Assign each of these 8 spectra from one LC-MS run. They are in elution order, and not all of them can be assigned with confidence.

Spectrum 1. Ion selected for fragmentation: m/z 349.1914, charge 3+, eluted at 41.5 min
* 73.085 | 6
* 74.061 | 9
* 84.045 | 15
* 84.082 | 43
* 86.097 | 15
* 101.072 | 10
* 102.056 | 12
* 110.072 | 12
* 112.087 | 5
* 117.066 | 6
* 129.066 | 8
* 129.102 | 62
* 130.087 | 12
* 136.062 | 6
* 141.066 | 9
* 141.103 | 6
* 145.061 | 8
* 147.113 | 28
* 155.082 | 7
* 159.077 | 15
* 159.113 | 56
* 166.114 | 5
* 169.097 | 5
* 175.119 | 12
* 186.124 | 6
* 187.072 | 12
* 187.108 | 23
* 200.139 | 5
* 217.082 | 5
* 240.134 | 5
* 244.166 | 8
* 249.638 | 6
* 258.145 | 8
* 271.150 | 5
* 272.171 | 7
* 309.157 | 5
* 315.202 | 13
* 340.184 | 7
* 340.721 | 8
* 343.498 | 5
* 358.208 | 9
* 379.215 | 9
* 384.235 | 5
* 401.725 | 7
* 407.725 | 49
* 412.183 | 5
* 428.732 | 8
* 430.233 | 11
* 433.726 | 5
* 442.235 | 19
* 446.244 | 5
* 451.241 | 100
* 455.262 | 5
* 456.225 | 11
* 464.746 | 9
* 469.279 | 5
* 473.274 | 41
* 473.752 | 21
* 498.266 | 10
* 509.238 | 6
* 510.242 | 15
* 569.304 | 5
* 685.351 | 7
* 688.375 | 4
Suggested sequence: VSGSK[Glutaryl]PTQK, highly likely
Monoisotopic mass: 1044.5451 Da
Matched intensity: 43%
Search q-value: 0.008
Measured neutral mass: 1044.552 Da
Explained peaks: y1-H2O at 129.10, a2 at 159.11, imm. K-NH3 at 84.08, y4 at 473.27, y1 at 147.11, b2 at 187.11, y8++ at 473.75, imm. Q-NH3 at 84.05, y1-NH3 at 130.09, y7++ at 430.23, imm. Q at 101.07, y1++ at 74.06, y5++ at 358.21, y8-H2O++ at 464.75, y2-NH3 at 258.15, y6++ at 401.73, y4-H2O at 455.26, b2-H2O at 169.10

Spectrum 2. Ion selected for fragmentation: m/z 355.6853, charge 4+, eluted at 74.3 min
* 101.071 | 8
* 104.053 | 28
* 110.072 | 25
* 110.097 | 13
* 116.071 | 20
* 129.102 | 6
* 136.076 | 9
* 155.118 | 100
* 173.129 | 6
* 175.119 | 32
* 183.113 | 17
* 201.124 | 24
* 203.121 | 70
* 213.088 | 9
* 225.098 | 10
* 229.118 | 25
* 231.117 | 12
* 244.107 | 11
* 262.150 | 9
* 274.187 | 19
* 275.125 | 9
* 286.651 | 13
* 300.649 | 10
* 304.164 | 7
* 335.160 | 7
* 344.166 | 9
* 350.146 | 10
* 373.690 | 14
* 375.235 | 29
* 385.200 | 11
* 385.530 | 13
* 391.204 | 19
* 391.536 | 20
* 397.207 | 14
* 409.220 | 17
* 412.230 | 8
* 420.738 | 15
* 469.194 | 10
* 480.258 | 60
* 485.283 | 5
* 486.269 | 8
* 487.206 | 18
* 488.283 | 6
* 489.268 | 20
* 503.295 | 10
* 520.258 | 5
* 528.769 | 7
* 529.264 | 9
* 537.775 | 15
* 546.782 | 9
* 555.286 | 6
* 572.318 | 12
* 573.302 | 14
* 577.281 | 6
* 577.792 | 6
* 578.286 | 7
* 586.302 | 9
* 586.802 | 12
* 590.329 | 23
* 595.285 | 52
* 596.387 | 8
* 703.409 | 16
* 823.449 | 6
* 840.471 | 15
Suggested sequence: VMPN[Deamidated]HHLSQTVR, almost certain
Monoisotopic mass: 1418.7089 Da
Matched intensity: 55%
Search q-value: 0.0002
Measured neutral mass: 1418.712 Da
Explained peaks: a2 at 203.12, y8-H2O++ at 480.26, y1 at 175.12, y3 at 375.24, imm. M at 104.05, imm. H at 110.07, int(LS) at 201.12, y5 at 590.33, y8++ at 489.27, y2 at 274.19, int(PN[Deamidated]HH) at 487.21, int(LS-H2O) at 183.11, y6 at 703.41, y7 at 840.47, y7++ at 420.74, y9-H2O++ at 537.78, y10+++ at 397.21, y5-NH3 at 573.30, y5-H2O at 572.32, b2 at 231.12, y10-H2O++ 13C at 586.80, y4 at 503.30, int(PN[Deamidated]H) at 350.15, y9++ at 546.78, y10-H2O++ at 586.30, int(HH) at 275.13, int(PN[Deamidated]) at 213.09, imm. Q at 101.07, y4-NH3 at 486.27, int(LS-CO) at 173.13, y7-NH3 at 823.45, y4-H2O at 485.28

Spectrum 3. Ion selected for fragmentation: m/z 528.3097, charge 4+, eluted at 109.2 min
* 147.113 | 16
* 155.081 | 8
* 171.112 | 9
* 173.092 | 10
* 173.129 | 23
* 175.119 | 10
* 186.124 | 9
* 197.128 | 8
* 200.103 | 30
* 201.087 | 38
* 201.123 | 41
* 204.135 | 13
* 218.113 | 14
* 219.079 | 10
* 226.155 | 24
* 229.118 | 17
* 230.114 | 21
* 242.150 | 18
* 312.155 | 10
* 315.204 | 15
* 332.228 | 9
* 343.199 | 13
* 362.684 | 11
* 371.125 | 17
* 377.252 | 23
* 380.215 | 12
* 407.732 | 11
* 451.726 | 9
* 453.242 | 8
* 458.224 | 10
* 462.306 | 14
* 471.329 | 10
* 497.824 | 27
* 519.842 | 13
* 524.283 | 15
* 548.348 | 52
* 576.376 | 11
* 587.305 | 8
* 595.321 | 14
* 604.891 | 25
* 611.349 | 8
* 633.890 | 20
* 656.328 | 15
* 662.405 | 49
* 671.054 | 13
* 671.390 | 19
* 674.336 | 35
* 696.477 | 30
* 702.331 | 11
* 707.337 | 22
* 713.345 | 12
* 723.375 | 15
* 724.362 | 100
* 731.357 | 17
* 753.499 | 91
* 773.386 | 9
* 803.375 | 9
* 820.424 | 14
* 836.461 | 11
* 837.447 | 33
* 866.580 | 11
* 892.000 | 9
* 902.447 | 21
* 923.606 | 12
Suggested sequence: VTKEESIDLTAGIPK[Carbamidomethyl]PVKK, about even or VTKEESIDLTAGIPKPVK[Carbamidomethyl]K, less likely or VTKEESIDLTAGIPKPVKK[Carbamidomethyl], less likely
The site of the modification is ambiguous.
Measured neutral mass: 2109.210 Da
Explained peaks for the leading candidate: y6 at 753.50, y10++ at 548.35, y12++ at 662.41, b2 at 201.12, b6 at 674.34, y9++ at 497.82, y11++ at 604.89, y6++ at 377.25, a2 at 173.13, int(TAG) at 230.11, b8 at 902.45, y18+++ 13C at 671.39, int(AGI) at 242.15, y1 at 147.11, b6-H2O at 656.33, y8++ at 462.31, int(LTAG) at 343.20, y18+++ at 671.05, y8 at 923.61, y7 at 866.58, y4 at 471.33, b8++ at 451.73, b5 at 587.31

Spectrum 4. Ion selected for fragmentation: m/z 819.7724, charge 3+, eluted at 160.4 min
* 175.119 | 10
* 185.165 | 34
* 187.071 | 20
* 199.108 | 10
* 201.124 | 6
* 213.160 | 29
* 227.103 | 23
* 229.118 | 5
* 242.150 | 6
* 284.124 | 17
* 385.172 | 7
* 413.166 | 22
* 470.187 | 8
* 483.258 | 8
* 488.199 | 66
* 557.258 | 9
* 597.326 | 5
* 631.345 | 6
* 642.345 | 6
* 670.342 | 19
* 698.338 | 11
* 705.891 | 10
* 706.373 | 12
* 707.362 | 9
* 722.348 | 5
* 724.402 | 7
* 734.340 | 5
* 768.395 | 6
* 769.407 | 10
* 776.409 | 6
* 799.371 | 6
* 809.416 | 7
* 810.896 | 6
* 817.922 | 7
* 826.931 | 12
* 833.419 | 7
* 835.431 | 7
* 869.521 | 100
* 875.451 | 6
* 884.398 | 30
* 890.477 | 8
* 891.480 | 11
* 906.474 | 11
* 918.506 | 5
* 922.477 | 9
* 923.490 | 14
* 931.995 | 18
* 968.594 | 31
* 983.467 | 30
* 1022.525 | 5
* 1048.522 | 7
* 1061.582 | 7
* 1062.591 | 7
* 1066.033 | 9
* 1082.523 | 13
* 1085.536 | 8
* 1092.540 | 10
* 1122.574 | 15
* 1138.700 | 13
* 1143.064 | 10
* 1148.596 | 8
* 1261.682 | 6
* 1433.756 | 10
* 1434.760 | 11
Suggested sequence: LVLSDFNKKDTLVVGDDTFTTK picked at isotope +1, highly likely
Monoisotopic mass: 2455.2846 Da
Matched intensity: 21%
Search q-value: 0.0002
Measured neutral mass: 2456.295 Da (M+1 peak)
Explained peaks: a2 at 185.17, y8 at 884.40, y9 at 983.47, b2 at 213.16, y20++ at 1122.57, y16++ at 891.48, y19++ at 1066.03, b11++ at 631.35, b11 at 1261.68, y5 at 597.33, y18++ at 1022.53

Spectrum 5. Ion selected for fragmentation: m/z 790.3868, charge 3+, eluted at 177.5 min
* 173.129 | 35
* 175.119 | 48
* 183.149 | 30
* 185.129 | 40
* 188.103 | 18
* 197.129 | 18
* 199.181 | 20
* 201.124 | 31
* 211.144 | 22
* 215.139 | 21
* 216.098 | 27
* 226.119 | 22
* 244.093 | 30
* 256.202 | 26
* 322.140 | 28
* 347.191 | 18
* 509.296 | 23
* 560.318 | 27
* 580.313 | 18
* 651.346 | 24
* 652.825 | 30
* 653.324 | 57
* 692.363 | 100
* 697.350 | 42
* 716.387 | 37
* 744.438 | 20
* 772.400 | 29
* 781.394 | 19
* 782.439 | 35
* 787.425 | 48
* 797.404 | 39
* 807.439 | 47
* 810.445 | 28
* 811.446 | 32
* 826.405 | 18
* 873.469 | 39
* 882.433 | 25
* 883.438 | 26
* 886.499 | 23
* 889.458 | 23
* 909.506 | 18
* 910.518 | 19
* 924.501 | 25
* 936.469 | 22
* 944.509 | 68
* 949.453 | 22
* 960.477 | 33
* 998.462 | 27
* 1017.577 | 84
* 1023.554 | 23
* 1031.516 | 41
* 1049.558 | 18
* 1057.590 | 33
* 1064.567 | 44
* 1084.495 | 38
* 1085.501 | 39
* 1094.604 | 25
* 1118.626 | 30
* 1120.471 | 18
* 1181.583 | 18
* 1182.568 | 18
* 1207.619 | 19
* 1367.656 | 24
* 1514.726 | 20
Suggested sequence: ADAM[Oxidation]VC[Carbamidomethyl]GGAESAITPLGVAGFASAK picked at isotope +2, about even
Measured neutral mass: 2368.139 Da (M+2 peak)
Explained peaks: y11 at 1017.58, y9 at 807.44, y2-NH3 at 201.12, y12 at 1118.63, y7 at 651.35, y11++ at 509.30, y6 at 580.31

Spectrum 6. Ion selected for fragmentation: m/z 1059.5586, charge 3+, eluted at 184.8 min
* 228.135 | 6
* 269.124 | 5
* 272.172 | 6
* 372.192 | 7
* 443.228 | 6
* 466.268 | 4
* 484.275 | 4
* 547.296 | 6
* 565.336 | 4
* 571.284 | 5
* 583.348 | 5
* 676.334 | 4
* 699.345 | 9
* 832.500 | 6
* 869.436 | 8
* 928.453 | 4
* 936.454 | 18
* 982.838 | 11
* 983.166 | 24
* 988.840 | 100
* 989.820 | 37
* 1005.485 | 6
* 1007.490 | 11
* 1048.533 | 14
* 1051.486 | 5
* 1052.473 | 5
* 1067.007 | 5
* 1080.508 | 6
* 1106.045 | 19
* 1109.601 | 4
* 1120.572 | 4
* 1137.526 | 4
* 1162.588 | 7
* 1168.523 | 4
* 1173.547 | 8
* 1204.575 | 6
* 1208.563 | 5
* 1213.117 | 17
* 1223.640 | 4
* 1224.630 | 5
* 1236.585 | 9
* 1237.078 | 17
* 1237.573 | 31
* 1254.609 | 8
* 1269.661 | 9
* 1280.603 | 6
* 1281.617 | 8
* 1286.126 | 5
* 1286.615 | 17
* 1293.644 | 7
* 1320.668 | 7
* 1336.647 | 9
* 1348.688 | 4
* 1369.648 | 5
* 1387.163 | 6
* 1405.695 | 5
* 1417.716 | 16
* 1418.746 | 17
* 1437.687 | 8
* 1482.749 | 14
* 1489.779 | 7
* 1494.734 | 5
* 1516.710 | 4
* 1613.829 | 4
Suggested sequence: LVPGNGTITIN[Deamidated]GRPGDNYLNYNPAYIAAVK, highly likely
Monoisotopic mass: 3175.6302 Da
Matched intensity: 32%
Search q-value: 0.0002
Measured neutral mass: 3175.654 Da
Explained peaks: y28+++ at 988.84, y20++ at 1106.05, y22++ at 1213.12, y28++ at 1482.75, y19++ at 1048.53, y23++ at 1269.66, y21++ at 1162.59, y8 at 832.50, y26++ at 1405.70, y25++ at 1348.69, y11 at 1223.64, y14 at 1613.83, y10 at 1109.60

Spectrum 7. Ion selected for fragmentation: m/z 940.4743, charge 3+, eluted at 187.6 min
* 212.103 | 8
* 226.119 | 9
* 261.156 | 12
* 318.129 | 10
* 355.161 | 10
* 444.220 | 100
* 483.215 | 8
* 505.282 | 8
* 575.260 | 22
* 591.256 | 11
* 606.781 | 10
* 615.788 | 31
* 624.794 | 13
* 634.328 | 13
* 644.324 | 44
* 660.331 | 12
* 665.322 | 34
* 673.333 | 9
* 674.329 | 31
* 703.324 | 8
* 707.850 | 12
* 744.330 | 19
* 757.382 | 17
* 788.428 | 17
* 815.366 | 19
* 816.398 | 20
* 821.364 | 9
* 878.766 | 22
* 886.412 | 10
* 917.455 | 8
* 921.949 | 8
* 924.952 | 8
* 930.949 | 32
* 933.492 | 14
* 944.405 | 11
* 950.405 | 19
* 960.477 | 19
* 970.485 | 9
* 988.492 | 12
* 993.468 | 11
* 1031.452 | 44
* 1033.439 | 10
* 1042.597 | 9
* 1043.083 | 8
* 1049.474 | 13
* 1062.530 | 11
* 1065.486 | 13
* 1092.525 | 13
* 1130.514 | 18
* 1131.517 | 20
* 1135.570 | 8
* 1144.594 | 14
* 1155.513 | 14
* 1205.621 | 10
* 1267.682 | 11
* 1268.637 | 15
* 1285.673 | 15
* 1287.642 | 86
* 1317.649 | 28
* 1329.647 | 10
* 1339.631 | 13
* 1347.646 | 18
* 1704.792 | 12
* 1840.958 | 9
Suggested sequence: AIPNTHLVMHGSSSVPQEWLEMINK picked at isotope +1, highly likely
Monoisotopic mass: 2817.3942 Da
Matched intensity: 25%
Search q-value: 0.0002
Measured neutral mass: 2818.401 Da (M+1 peak)
Explained peaks: y10 at 1287.64, y10++ at 644.32, y23++ at 1317.65, y23+++ at 878.77, b15-H2O++ at 757.38, y7 at 933.49, b6 at 634.33, y2 at 261.16, b14-H2O++ at 707.85, y8 at 1062.53, int(PQE) at 355.16, b13++ at 673.33, y4 at 505.28

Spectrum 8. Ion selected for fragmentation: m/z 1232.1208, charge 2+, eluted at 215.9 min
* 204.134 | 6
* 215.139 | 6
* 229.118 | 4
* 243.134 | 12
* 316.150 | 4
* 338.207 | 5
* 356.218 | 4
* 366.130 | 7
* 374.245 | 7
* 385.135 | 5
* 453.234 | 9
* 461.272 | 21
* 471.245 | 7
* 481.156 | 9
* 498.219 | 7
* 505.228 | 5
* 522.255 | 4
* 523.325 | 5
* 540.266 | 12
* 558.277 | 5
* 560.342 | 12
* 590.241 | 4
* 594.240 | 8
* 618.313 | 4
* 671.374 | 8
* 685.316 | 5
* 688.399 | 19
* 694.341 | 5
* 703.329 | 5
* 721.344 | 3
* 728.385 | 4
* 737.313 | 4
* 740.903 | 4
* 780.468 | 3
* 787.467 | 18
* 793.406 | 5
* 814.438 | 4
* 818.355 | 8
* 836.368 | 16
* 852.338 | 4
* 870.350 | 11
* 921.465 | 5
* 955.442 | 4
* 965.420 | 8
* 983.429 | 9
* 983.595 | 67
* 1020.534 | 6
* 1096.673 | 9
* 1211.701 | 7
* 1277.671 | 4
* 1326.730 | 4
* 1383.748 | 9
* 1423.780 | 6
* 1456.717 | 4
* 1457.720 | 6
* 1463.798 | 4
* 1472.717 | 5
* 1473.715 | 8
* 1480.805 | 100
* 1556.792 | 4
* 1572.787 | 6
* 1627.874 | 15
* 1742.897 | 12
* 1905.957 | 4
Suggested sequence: none found
Measured neutral mass: 2462.227 Da

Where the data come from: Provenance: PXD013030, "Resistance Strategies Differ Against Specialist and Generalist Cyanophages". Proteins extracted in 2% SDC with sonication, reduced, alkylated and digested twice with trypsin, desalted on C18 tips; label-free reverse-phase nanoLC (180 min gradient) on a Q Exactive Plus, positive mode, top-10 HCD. Experimental condition: organism: Synechococcus; treatment: cyanophage infection. The proteins were cleaved with trypsin. The method of fragmentation was HCD.